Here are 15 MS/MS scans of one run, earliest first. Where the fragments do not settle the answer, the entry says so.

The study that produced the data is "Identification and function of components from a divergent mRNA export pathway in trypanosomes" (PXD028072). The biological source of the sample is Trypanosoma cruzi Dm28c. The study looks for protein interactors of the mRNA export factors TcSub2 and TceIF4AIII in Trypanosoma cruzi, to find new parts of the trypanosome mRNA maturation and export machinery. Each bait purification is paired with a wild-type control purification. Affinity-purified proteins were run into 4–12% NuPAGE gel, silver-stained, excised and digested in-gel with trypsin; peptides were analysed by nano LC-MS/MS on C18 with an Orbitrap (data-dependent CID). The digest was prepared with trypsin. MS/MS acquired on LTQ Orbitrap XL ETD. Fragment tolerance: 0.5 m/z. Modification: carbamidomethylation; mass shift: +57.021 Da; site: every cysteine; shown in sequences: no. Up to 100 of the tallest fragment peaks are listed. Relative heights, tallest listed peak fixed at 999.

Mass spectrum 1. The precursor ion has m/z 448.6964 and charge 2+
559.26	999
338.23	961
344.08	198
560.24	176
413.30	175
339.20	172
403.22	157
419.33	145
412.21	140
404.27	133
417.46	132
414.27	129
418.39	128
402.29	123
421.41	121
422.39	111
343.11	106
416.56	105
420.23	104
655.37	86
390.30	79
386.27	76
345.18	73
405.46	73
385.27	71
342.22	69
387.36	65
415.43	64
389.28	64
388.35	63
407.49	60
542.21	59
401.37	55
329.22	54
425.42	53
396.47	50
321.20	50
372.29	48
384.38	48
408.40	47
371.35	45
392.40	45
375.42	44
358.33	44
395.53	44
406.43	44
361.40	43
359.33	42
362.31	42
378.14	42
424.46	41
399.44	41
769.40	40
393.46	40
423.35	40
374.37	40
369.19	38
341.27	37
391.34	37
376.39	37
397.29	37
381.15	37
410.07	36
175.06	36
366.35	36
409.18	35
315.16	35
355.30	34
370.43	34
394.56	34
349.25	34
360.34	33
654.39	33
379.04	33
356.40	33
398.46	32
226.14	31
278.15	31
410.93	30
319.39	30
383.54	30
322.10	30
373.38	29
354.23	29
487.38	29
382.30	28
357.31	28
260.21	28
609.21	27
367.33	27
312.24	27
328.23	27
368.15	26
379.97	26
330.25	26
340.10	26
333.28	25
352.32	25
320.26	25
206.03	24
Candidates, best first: unassigned

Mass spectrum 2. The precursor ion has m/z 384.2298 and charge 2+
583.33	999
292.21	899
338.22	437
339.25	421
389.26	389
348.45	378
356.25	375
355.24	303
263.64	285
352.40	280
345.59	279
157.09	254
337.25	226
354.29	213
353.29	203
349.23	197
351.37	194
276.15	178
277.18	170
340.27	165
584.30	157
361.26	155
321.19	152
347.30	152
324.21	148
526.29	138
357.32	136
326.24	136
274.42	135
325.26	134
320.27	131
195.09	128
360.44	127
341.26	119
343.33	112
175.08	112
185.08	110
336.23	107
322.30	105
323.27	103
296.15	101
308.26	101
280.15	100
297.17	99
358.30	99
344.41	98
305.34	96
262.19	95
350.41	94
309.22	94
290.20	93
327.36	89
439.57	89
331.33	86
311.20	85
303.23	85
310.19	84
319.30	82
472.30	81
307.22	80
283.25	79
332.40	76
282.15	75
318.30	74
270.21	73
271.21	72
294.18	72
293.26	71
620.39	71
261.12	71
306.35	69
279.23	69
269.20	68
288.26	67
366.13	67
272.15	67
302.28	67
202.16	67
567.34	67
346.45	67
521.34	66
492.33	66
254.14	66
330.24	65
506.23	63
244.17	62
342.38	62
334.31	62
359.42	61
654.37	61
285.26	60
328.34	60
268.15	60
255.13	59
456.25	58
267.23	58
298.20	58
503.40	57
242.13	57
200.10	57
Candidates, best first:
1. AIGHITR [80%]
Peaks accounted for:
m/z 583.33: y5
m/z 292.21: y5^2+
m/z 389.26: y3
m/z 157.09: a2 or y1-H2O
m/z 276.15: y2
m/z 584.30: y5 isotope
m/z 361.26: b4-H2O
m/z 526.29: y4
m/z 175.08: y1
m/z 185.08: b2
m/z 492.33: b5
m/z 242.13: b3

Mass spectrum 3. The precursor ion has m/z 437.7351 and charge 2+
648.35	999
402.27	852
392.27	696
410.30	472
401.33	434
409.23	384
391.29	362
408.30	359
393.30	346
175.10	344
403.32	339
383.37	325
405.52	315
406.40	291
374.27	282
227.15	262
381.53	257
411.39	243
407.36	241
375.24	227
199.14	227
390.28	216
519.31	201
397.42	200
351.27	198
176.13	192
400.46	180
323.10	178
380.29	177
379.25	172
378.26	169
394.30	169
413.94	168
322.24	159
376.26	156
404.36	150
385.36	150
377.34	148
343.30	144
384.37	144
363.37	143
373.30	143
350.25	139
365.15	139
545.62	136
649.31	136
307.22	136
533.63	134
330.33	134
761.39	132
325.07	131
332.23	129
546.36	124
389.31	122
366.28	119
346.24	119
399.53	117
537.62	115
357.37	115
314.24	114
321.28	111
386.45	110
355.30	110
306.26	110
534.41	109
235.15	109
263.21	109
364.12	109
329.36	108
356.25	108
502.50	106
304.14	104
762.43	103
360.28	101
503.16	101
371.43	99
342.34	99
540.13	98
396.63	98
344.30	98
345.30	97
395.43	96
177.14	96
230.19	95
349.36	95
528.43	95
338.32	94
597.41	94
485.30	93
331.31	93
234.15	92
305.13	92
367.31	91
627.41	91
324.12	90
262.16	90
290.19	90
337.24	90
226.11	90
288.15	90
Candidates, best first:
1. ILEEQSR [85%]
Intensity explained: 16%
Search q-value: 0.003
Peaks accounted for:
m/z 648.35: y5
m/z 175.10: y1
m/z 227.15: b2
m/z 199.14: a2
m/z 390.28: y3
m/z 519.31: y4
m/z 649.31: y5 isotope
m/z 761.39: y6
m/z 356.25: b3
m/z 485.30: b4
m/z 262.16: y2

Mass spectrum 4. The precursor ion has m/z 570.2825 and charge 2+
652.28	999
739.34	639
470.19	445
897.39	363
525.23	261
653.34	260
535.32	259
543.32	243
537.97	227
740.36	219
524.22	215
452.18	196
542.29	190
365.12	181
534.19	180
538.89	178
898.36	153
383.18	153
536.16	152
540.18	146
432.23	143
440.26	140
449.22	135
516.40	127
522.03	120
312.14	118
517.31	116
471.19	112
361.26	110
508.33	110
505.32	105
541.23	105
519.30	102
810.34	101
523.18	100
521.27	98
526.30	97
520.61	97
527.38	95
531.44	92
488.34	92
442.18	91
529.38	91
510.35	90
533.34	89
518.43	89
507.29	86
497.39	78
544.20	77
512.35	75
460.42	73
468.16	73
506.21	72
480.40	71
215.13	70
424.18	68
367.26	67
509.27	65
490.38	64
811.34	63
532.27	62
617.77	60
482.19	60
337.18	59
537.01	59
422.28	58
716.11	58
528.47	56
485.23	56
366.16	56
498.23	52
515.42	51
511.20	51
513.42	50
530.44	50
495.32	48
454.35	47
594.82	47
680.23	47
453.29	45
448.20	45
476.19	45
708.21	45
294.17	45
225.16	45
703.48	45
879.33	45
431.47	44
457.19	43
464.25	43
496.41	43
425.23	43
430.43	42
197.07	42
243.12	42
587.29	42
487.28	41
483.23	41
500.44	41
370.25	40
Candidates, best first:
1. EISASPSTGYK [95%]
Intensity explained: 37%
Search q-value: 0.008
Peaks accounted for:
m/z 652.28: y6
m/z 739.34: y7
m/z 470.19: b5-H2O
m/z 897.39: y9
m/z 653.34: y6 isotope
m/z 740.36: y7 isotope
m/z 898.36: y9 isotope
m/z 383.18: b4-H2O
m/z 449.22: y9^2+
m/z 312.14: b3-H2O
m/z 471.19: b5-H2O isotope
m/z 810.34: y8
m/z 488.34: b5
m/z 468.16: y4
m/z 215.13: a2
m/z 367.26: y3
m/z 811.34: y8 isotope
m/z 225.16: b2-H2O
m/z 879.33: y9-H2O
m/z 243.12: b2

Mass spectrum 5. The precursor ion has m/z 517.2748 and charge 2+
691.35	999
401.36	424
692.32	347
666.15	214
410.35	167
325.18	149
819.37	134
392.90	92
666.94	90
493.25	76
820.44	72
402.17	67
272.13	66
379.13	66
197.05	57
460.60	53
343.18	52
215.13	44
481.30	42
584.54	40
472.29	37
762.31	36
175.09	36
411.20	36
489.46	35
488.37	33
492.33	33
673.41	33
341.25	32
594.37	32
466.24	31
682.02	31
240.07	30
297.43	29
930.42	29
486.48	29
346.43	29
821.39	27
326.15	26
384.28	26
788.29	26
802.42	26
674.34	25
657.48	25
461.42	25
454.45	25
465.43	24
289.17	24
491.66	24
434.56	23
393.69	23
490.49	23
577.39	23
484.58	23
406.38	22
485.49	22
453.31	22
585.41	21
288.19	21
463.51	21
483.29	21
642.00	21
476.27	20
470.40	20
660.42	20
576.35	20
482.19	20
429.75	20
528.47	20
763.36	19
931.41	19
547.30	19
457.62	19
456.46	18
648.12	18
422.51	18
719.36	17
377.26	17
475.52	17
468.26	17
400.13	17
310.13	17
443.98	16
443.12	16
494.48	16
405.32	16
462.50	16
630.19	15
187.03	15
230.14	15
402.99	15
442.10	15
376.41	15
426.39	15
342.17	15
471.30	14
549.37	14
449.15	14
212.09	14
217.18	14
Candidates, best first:
1. LTQPTNGFR [98%]
Intensity explained: 53%
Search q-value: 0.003
Peaks accounted for:
m/z 691.35: y6
m/z 401.36: y7-H2O^2+
m/z 692.32: y6 isotope
m/z 410.35: y7^2+
m/z 325.18: b3-H2O
m/z 819.37: y7
m/z 493.25: y4
m/z 820.44: y7 isotope
m/z 379.13: y3
m/z 197.05: b2-H2O
m/z 343.18: b3
m/z 215.13: b2
m/z 175.09: y1
m/z 673.41: y6-H2O
m/z 594.37: y5

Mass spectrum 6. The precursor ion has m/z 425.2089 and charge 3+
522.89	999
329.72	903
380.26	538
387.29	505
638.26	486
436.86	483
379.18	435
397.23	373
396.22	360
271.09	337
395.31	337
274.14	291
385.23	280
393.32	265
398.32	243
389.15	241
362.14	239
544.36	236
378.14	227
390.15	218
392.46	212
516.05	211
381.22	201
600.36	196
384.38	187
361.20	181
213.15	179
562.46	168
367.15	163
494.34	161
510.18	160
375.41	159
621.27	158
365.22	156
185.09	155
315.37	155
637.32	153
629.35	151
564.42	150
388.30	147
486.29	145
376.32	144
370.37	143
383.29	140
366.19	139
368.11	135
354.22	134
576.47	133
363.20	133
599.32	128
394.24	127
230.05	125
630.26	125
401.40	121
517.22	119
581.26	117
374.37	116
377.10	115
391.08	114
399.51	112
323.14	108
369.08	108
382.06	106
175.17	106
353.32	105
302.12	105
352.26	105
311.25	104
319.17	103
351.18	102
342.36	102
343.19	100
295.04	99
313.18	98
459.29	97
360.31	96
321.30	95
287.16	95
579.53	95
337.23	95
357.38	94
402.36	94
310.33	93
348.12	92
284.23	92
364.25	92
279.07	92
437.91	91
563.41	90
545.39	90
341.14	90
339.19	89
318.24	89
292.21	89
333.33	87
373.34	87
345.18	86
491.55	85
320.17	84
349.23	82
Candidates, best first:
1. DNGDVDLRDVR [99%]
Intensity explained: 21%
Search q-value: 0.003
Peaks accounted for:
m/z 522.89: y9^2+
m/z 329.72: y5^2+
m/z 387.29: y6^2+
m/z 436.86: y7^2+
m/z 274.14: y2
m/z 389.15: y3
m/z 230.05: b2
m/z 175.17: y1
m/z 287.16: b3

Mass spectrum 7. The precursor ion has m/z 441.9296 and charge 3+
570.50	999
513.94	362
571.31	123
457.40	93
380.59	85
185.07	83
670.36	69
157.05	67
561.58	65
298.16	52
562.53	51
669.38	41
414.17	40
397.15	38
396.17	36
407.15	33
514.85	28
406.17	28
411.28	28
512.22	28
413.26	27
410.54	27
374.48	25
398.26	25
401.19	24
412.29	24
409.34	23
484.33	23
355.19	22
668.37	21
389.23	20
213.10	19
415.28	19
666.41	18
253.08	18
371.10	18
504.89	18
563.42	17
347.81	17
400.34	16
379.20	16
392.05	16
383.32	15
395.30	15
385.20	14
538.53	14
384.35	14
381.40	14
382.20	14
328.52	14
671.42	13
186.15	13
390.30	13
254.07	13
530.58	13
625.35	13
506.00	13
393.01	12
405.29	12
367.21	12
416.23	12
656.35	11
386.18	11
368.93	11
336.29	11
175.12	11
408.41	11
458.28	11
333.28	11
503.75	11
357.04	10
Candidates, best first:
1. ALLLKEPNGVNR [90%]
Intensity explained: 54%
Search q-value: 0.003
Peaks accounted for:
m/z 570.50: y10^2+
m/z 513.94: y9^2+
m/z 457.40: y8^2+
m/z 380.59: y10^3+
m/z 185.07: b2
m/z 298.16: b3
m/z 411.28: b4
m/z 668.37: b6

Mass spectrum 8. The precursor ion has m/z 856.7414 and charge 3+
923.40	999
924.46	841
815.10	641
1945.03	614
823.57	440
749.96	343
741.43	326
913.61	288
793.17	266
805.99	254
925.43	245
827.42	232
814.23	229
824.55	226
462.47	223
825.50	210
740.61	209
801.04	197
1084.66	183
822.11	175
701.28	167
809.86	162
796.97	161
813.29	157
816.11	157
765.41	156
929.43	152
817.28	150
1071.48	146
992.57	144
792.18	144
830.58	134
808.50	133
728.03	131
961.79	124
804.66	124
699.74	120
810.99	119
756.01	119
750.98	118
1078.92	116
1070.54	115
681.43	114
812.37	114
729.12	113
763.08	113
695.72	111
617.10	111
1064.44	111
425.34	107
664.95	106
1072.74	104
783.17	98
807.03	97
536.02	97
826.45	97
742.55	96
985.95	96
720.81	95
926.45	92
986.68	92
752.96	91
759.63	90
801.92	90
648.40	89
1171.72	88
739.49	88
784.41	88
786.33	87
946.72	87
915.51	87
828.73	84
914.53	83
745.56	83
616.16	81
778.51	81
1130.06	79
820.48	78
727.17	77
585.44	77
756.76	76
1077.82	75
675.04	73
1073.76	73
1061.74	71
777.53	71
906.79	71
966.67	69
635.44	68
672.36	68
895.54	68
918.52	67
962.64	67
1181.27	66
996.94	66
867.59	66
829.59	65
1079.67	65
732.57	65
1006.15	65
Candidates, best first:
1. FAVSSAHPINDSGNTFPSSNISYR [90%]
Intensity explained: 19%
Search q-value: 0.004
Peaks accounted for:
m/z 923.40: y8
m/z 823.57: b16^2+
m/z 749.96: b15^2+
m/z 462.47: y8^2+
m/z 699.74: b14^2+
m/z 1070.54: y9
m/z 425.34: y3
m/z 1072.74: b21^2+
m/z 536.02: y9^2+
m/z 1171.72: y10
m/z 739.49: y6
m/z 915.51: b18^2+
m/z 635.44: y5-NH3

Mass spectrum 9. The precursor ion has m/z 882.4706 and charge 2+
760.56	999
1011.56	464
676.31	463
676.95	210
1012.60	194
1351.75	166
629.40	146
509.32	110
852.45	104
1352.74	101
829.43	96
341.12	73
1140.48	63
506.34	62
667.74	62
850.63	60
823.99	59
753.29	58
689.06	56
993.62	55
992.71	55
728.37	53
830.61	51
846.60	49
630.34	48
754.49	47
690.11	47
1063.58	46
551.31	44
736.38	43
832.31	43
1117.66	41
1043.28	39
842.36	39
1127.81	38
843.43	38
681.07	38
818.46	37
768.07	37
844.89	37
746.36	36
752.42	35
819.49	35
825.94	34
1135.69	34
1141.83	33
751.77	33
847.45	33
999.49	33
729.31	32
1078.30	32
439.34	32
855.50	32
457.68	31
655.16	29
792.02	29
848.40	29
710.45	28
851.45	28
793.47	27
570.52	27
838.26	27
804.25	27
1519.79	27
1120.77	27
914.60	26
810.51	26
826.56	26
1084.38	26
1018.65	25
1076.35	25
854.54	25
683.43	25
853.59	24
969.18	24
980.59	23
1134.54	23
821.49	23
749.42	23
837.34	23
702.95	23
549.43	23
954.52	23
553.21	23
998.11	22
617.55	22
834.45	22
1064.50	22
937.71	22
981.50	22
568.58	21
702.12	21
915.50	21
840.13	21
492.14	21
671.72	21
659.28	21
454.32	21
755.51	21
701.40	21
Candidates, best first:
1. LMPAPNEPPASNTILAK [50%]
2. LMPAPNEPPASNTIIAK [50%]
Mass alone cannot separate the I and L versions.
Peaks accounted for, assuming the first:
m/z 760.56: y15^2+
m/z 1011.56: y10
m/z 676.31: y13^2+
m/z 1012.60: y10 isotope
m/z 1351.75: y13
m/z 1352.74: y13 isotope
m/z 753.29: b7
m/z 993.62: y10-H2O
m/z 728.37: y7-H2O
m/z 736.38: b7-NH3
m/z 832.31: b8-H2O
m/z 746.36: y7
m/z 1519.79: y15
m/z 914.60: y9
m/z 492.14: b5-H2O
m/z 659.28: y6

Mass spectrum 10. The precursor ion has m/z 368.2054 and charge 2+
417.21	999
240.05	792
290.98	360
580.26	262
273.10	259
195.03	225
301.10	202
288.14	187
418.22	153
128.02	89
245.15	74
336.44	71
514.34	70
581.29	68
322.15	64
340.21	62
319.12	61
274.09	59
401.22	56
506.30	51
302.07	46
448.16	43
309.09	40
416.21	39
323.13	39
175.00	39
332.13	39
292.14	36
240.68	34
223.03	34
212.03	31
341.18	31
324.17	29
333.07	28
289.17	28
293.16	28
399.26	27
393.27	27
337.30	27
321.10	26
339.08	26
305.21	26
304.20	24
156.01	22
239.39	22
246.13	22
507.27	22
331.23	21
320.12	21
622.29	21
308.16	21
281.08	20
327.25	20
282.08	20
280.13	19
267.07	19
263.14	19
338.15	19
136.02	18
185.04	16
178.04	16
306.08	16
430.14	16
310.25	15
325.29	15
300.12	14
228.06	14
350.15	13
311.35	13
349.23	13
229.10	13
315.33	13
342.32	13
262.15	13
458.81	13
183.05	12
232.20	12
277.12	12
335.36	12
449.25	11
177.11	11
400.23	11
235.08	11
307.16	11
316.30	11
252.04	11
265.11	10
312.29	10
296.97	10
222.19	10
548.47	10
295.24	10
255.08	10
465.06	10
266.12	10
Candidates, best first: unassigned

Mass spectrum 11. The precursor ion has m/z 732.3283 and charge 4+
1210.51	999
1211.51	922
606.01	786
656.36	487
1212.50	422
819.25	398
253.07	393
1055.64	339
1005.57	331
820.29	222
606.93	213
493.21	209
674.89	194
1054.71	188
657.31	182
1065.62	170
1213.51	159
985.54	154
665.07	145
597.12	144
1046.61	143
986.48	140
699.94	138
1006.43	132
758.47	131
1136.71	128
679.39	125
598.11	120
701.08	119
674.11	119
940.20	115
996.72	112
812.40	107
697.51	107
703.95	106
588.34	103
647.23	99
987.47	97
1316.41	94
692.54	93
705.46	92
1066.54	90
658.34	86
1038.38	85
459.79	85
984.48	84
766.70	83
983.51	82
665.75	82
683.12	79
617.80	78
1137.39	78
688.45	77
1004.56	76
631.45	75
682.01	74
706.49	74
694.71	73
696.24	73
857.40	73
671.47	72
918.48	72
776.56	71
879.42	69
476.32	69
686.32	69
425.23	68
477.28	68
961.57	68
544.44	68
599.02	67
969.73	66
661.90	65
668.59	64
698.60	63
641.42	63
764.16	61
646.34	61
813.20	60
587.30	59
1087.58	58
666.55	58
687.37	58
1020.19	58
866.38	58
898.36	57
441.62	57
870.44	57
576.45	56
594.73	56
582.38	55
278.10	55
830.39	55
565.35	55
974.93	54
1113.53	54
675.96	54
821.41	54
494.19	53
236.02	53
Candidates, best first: unknown

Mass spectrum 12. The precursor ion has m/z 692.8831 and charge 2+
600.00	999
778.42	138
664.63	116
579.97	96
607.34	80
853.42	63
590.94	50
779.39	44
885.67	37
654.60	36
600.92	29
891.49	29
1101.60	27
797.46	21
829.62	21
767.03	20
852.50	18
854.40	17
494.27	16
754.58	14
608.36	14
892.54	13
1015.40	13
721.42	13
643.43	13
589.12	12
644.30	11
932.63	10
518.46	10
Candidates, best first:
1. DAPPLLGTNFLAR [90%]
Intensity explained: 70%
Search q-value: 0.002
Peaks accounted for:
m/z 600.00: y11^2+
m/z 778.42: y7
m/z 607.34: b6
m/z 590.94: y11-H2O^2+
m/z 779.39: y7 isotope
m/z 891.49: y8
m/z 1101.60: y10
m/z 608.36: b6 isotope
m/z 892.54: y8 isotope

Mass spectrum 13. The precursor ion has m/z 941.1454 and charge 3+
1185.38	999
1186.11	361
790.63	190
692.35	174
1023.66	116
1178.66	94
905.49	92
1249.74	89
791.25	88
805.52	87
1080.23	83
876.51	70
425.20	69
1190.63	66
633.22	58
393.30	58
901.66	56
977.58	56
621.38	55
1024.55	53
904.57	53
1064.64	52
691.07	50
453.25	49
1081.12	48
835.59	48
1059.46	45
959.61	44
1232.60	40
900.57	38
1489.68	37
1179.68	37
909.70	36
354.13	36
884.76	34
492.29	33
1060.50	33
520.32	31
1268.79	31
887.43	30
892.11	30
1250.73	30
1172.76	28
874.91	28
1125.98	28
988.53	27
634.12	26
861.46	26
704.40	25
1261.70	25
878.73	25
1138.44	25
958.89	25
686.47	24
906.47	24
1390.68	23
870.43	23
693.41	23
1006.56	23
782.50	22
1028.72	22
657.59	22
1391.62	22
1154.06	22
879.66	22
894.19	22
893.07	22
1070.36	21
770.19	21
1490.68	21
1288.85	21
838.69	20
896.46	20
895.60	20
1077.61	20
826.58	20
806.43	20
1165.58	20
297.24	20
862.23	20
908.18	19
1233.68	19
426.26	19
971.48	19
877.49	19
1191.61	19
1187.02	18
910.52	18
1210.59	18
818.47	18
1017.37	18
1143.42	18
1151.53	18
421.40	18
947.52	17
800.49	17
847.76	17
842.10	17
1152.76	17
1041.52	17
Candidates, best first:
1. [Gln->pyro-Glu]-QQGGVPLLECSAAFNPIDAQKEPQLK [90%]
Intensity explained: 37%
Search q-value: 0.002
Peaks accounted for:
m/z 1185.38: y21^2+
m/z 790.63: y21^3+
m/z 1023.66: y18^2+
m/z 905.49: b9
m/z 1249.74: y11-NH3
m/z 791.25: y14-H2O^2+ or y14-NH3^2+
m/z 1080.23: y19^2+
m/z 453.25: b5
m/z 835.59: y15^2+
m/z 354.13: b4
m/z 887.43: b9-H2O
m/z 1250.73: y11-NH3 isotope
m/z 906.47: b9 isotope

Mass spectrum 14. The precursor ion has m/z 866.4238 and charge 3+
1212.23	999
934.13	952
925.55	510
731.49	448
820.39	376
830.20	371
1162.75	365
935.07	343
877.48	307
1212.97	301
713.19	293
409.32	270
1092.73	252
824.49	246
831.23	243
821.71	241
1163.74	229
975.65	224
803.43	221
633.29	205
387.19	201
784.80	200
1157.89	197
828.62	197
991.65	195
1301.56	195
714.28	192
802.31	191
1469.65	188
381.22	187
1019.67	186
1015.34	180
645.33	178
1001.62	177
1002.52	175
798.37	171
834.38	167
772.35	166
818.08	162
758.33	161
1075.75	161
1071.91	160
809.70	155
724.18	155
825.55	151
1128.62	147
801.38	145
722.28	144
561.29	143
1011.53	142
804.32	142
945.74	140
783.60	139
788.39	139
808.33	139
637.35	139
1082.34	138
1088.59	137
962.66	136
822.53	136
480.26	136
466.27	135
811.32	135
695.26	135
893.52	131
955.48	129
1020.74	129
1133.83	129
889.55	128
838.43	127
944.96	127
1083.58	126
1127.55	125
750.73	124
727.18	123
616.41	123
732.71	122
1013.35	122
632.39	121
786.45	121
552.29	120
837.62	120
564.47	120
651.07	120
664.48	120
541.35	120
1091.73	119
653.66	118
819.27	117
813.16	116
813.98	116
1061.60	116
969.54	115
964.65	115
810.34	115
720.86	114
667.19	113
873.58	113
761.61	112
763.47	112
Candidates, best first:
1. GTGVVMSVPSDSPDDYINFTQLVR [90%]
Intensity explained: 22%
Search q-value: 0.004
Peaks accounted for:
m/z 1212.23: b23^2+
m/z 934.13: y16^2+
m/z 731.49: b8
m/z 1162.75: b22^2+
m/z 877.48: y7
m/z 1092.73: y19^2+
m/z 387.19: y3
m/z 991.65: b19^2+
m/z 616.41: y5
m/z 632.39: b7
m/z 763.47: y6

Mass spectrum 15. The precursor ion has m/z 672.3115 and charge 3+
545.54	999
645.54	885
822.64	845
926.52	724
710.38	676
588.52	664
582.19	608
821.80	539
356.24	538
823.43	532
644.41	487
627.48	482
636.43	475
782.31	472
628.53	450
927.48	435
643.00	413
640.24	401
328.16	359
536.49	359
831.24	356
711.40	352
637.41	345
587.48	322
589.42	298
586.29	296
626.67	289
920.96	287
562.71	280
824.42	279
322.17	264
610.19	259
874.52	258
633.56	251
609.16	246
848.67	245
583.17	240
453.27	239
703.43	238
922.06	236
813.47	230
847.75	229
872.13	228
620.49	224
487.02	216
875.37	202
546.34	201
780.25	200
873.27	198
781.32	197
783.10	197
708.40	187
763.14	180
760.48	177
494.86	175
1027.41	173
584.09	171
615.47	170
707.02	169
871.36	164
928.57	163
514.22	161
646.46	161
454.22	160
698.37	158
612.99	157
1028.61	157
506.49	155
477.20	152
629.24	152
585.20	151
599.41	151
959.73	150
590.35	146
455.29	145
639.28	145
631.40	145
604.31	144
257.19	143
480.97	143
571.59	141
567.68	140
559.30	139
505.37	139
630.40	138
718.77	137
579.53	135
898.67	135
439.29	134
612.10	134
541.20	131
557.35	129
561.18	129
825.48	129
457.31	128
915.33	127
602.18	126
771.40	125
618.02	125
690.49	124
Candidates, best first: none found